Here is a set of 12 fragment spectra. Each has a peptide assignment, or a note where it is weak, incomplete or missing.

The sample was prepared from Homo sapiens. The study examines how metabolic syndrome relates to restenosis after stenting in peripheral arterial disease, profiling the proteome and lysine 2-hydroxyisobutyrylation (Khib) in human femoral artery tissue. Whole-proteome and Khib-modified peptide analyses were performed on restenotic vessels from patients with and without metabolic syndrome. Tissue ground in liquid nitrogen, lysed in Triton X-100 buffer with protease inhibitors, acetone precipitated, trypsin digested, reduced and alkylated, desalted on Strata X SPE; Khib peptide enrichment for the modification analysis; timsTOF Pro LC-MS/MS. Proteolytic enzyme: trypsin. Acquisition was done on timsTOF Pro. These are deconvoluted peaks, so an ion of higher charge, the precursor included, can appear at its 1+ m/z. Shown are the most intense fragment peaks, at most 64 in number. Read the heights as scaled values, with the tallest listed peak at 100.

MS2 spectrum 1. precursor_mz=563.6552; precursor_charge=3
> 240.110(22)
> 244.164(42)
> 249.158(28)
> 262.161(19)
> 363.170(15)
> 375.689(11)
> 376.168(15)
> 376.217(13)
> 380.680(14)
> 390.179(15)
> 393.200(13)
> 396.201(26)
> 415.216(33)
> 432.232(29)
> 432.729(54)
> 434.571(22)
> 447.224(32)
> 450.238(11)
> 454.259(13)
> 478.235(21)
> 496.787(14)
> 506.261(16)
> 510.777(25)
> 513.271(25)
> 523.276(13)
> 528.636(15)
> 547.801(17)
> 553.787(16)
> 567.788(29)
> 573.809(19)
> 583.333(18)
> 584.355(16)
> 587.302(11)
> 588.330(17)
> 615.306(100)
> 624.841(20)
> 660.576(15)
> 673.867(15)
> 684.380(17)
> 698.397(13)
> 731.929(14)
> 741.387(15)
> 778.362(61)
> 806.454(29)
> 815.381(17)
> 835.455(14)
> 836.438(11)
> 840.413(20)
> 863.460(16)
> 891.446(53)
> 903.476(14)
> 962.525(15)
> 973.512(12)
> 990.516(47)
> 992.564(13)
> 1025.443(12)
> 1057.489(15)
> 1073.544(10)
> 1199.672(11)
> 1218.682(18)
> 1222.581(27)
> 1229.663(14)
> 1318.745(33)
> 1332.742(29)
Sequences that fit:
  DIKPAATHHYLVVPK (confidence 0.90)
Chemical formula: C79H125N21O20
Mass error: +1.7 ppm
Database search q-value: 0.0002
Precursor neutral mass: 1687.944 Da
Peak annotations:
244.164: y2
992.564: y8
496.787: y8²⁺
1332.742: y12
454.259: b4
567.788: b10²⁺
673.867: b12²⁺

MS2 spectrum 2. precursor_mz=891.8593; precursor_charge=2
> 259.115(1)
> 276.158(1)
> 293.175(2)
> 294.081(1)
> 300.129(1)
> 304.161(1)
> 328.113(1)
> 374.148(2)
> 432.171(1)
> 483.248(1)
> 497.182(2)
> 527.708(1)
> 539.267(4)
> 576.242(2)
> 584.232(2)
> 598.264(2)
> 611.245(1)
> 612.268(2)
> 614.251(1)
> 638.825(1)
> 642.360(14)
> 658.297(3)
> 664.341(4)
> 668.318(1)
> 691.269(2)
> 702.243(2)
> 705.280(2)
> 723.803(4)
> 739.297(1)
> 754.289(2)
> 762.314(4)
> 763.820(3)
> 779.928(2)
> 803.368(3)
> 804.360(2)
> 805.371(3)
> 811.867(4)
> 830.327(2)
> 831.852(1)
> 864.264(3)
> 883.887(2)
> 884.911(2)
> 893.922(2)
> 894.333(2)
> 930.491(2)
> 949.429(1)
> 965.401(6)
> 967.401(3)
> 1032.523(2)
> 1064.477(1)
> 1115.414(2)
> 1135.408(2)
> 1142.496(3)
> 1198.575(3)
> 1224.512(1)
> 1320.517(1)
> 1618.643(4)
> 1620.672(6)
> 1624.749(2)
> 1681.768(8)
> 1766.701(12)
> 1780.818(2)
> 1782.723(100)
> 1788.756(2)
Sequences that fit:
  C(cam)VNGQC(cam)VC(cam)HEGFMGK (confidence 0.90)
Chemical formula: C71H111N23O23S4
Mass error: -3.7 ppm
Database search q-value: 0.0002
Precursor neutral mass: 1781.704 Da
Peak annotations:
539.267: y5
668.318: y6
805.371: y7
965.401: y8
1064.477: y9
1224.512: y10
705.280: y12²⁺
762.314: y13²⁺
374.148: b3
1115.414: b9
702.243: b6-NH3
1782.723: parent

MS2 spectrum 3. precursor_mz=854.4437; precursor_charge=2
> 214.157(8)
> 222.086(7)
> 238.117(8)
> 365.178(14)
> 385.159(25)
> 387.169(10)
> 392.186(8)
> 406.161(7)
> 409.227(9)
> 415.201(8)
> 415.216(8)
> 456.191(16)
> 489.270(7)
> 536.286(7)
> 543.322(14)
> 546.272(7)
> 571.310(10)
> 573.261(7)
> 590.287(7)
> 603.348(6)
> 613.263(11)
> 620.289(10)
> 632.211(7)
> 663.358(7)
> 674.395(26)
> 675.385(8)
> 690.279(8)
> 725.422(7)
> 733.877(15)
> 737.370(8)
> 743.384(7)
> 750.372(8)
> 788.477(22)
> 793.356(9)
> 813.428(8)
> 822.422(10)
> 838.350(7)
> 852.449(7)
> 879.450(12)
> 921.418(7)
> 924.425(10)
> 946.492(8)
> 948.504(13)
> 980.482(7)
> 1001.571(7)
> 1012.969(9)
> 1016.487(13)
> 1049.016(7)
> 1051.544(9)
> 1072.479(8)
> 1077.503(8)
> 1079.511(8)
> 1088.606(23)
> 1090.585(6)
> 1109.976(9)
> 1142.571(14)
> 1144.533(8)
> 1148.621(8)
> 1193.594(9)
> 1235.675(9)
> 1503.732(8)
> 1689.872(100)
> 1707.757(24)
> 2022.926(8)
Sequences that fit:
  QIC(cam)AFSDVLPVLSMK (confidence 0.99)
Chemical formula: C76H126N18O22S2
Mass error: -0.4 ppm
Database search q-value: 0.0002
Precursor neutral mass: 1706.873 Da
Peak annotations:
674.395: y6
1001.571: y9
1088.606: y10
1235.675: y11
733.877: y13²⁺
620.289: b5
921.418: b8
385.159: b3-NH3
456.191: b4-NH3
1016.487: b9-H2O
214.157: a2

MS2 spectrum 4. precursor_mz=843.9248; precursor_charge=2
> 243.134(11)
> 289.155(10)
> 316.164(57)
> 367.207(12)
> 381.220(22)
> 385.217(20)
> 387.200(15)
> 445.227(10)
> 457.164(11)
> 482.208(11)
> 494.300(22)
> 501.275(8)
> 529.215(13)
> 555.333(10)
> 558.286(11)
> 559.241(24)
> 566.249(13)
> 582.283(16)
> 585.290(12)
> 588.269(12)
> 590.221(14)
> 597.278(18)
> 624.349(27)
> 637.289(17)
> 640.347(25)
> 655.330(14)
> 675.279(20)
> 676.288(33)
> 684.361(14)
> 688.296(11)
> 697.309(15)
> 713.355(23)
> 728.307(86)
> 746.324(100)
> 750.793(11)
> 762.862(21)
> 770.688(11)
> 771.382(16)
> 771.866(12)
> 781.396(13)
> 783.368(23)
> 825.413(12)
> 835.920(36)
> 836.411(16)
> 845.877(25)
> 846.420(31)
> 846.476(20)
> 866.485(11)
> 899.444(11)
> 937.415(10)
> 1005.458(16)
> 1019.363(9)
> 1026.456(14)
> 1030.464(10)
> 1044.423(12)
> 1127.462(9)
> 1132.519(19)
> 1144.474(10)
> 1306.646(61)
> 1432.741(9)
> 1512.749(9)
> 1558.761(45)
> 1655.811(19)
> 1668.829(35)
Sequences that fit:
  KQQGLEENHELFSK (confidence 0.90)
Chemical formula: C73H115N21O25
Mass error: -1.3 ppm
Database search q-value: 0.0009
Precursor neutral mass: 1685.835 Da
Peak annotations:
381.220: y3
494.300: y4
1132.519: y9
1558.761: y13
385.217: b3
555.333: b5
684.361: b6
597.278: b10²⁺
1306.646: b11
771.382: y13-NH3²⁺
367.207: b3-H2O
588.269: b10-H2O²⁺

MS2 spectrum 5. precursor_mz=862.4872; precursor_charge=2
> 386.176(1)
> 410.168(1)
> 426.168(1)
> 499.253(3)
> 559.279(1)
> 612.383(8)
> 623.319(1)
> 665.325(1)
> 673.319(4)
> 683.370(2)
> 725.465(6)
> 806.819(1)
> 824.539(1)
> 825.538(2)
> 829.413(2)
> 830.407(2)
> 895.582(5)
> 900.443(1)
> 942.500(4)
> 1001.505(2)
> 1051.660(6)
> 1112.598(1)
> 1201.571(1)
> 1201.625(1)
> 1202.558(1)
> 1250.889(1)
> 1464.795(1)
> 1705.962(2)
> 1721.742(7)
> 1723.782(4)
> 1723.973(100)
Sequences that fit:
  KEQTADGVAVIPVLQR (confidence 0.90)
Chemical formula: C75H130N22O24
Mass error: -1.7 ppm
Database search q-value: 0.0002
Precursor neutral mass: 1722.960 Da
Peak annotations:
612.383: y5
725.465: y6
824.539: y7
895.582: y8
1051.660: y10
673.319: b6
829.413: b8
900.443: b9
1112.598: b11
1723.973: parent

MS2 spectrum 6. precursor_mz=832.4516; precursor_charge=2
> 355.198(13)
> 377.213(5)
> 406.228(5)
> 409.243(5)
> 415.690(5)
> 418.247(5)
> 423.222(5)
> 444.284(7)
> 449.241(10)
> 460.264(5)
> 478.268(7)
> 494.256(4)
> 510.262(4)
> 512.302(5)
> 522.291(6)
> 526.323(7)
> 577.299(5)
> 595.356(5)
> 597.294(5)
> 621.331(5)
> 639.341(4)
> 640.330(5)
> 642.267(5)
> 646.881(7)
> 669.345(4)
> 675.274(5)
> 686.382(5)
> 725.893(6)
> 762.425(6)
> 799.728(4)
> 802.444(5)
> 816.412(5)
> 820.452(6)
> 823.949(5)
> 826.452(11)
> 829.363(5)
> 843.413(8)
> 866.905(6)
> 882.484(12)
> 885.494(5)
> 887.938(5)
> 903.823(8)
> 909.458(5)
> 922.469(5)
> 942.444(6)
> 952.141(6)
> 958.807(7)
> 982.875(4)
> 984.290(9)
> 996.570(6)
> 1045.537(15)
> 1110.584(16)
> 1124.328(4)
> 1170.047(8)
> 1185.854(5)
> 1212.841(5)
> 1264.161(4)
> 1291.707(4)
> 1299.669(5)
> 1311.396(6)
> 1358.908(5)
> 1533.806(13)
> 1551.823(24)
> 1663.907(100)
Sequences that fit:
  LPETIDLGALYLSMK (confidence 0.90)
Chemical formula: C76H126N16O23S
Mass error: -1.0 ppm
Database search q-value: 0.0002
Precursor neutral mass: 1662.889 Da
Peak annotations:
478.268: y4
882.484: y8
1110.584: y10
669.345: b6
460.264: y4-H2O
1533.806: y14-NH3
423.222: b4-H2O
823.949: parent-NH3²⁺
1663.907: parent

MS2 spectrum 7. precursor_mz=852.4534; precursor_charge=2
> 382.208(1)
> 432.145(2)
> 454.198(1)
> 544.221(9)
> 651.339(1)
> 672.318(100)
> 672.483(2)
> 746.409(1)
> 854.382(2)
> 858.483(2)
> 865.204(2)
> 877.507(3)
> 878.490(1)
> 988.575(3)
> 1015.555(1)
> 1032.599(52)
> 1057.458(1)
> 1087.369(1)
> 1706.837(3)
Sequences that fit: no peptide assigned
Precursor neutral mass: 1702.892 Da

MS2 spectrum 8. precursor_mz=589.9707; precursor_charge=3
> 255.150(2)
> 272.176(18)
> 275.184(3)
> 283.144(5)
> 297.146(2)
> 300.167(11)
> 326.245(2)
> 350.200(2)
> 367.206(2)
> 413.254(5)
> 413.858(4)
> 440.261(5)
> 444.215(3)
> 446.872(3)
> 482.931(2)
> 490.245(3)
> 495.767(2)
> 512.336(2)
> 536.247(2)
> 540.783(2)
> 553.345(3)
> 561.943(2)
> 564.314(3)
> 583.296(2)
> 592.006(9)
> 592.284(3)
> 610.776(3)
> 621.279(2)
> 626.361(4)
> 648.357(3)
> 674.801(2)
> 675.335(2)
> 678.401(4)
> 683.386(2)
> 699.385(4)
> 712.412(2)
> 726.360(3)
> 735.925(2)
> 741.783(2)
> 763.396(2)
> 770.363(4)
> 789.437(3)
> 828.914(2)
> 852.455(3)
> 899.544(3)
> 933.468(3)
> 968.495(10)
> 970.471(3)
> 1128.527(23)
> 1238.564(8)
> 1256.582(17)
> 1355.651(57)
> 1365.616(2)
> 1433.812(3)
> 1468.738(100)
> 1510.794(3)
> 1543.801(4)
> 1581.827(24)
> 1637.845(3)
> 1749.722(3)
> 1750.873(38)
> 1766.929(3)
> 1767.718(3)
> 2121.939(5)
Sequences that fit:
  GESPKTTPSPSPRSSPR (confidence 0.60)
  something unlisted (confidence 0.40)
Precursor neutral mass: 1766.890 Da
Peak annotations:
272.176: y2
699.385: y6
350.200: y6²⁺
1581.827: y15
255.150: y2-NH3

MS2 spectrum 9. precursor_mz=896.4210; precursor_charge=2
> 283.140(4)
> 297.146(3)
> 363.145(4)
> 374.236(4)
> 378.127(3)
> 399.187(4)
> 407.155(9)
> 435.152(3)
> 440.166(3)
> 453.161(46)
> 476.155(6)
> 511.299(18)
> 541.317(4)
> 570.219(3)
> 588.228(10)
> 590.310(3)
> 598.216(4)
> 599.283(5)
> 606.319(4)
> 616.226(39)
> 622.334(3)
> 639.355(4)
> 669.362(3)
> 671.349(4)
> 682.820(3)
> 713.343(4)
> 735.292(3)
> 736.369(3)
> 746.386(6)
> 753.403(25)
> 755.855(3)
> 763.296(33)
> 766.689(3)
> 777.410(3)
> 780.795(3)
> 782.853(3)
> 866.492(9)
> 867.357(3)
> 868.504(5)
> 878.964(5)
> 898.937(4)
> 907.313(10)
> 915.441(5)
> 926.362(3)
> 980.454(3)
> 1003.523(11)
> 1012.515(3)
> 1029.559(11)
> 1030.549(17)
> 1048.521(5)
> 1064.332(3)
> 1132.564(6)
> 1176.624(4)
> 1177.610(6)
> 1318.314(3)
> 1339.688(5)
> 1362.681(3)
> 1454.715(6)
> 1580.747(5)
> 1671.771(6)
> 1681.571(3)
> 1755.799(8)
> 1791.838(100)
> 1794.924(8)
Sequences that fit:
  (pyro)-QPEDYFYLNQHNLK (confidence 0.99)
Chemical formula: C83H114N20O25
Mass error: +0.6 ppm
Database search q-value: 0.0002
Precursor neutral mass: 1790.827 Da
Peak annotations:
374.236: y3
511.299: y4
639.355: y5
753.403: y6
866.492: y7
1029.559: y8
1176.624: y9
1339.688: y10
1454.715: y11
453.161: b4
616.226: b5
763.296: b6
926.362: b7
622.334: y5-NH3
736.369: y6-NH3
1012.515: y8-NH3
435.152: b4-H2O
598.216: b5-H2O
588.228: a5
1791.838: parent

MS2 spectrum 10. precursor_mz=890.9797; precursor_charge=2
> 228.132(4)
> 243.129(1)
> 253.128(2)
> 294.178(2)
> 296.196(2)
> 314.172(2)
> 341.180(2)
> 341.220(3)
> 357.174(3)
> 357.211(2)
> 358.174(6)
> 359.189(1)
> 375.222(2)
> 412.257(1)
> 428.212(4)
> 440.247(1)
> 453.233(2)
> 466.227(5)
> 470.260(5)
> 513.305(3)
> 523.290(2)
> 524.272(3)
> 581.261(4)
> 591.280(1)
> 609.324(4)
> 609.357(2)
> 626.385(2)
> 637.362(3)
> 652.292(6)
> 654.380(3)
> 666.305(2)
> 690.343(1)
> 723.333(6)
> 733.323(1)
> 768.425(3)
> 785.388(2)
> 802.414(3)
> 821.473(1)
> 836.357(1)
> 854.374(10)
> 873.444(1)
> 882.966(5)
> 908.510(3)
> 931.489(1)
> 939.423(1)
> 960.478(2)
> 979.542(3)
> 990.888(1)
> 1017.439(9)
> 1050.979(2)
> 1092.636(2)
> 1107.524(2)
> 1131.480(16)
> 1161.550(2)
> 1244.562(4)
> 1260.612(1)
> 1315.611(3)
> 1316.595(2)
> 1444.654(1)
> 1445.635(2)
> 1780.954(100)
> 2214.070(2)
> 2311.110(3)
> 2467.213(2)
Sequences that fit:
  KNDPYALASLVSFEVK (confidence 0.90)
Chemical formula: C82H129N19O25
Mass error: +2.3 ppm
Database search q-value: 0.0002
Precursor neutral mass: 1779.945 Da
Peak annotations:
375.222: y3
609.324: y5
821.473: y7
908.510: y8
979.542: y9
1092.636: y10
358.174: b3
802.414: b7
873.444: b8
960.478: b9
357.211: y3-H2O
785.388: b7-NH3
1780.954: parent

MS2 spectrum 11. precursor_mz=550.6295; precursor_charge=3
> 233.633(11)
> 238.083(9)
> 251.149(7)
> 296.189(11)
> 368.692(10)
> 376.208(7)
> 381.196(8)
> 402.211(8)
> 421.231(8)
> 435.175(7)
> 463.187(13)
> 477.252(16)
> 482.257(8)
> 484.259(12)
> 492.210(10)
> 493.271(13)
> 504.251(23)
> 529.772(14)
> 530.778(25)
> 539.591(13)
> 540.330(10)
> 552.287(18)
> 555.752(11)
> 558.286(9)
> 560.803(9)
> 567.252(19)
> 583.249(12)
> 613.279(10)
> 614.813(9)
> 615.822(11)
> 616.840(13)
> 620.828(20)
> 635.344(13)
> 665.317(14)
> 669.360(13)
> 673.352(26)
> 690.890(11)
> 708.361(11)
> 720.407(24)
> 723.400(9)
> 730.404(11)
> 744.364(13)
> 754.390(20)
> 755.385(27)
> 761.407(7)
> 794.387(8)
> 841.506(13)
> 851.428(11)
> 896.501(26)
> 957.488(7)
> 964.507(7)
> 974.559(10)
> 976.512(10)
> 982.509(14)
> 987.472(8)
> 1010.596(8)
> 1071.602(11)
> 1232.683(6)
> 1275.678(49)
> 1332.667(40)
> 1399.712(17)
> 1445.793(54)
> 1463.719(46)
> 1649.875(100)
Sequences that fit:
  GFGLHELLNIHNSAK (confidence 0.90)
Chemical formula: C74H116N22O21
Mass error: -1.1 ppm
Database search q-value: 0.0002
Precursor neutral mass: 1648.867 Da
Peak annotations:
669.360: y6
896.501: y8
1275.678: y11
1445.793: y13
723.400: y13²⁺
754.390: b7
673.352: b12²⁺
560.803: y10-H2O²⁺
368.692: b7-H2O²⁺
964.507: b9-NH3
482.257: b9-H2O²⁺
708.361: b13-NH3²⁺
1649.875: parent

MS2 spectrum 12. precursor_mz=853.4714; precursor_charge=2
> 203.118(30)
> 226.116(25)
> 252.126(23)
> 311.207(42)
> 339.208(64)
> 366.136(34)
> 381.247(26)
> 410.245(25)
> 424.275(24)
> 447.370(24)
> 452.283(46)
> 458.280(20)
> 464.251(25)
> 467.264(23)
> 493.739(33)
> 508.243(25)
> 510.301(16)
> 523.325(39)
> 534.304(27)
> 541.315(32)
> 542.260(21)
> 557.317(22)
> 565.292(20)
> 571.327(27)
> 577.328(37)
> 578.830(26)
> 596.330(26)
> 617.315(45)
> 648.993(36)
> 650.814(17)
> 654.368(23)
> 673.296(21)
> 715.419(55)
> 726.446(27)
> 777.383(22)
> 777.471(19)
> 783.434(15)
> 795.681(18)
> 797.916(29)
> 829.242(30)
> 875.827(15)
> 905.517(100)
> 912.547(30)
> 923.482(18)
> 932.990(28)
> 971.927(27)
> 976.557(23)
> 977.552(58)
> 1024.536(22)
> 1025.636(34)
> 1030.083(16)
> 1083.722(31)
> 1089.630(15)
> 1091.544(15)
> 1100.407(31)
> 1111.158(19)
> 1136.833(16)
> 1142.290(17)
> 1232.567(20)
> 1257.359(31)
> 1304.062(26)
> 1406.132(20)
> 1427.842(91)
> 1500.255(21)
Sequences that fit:
  FMPAGLIAGASLLM(ox)VAK (confidence 0.90)
Chemical formula: C78H132N18O20S2
Mass error: -1.4 ppm
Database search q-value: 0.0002
Precursor neutral mass: 1704.928 Da
Peak annotations:
464.251: y4
577.328: y5
777.471: y7
905.517: y9
976.557: y10
1089.630: y11
1427.842: y15
617.315: b6
1025.636: y11-CH4SO
783.434: b8-H2O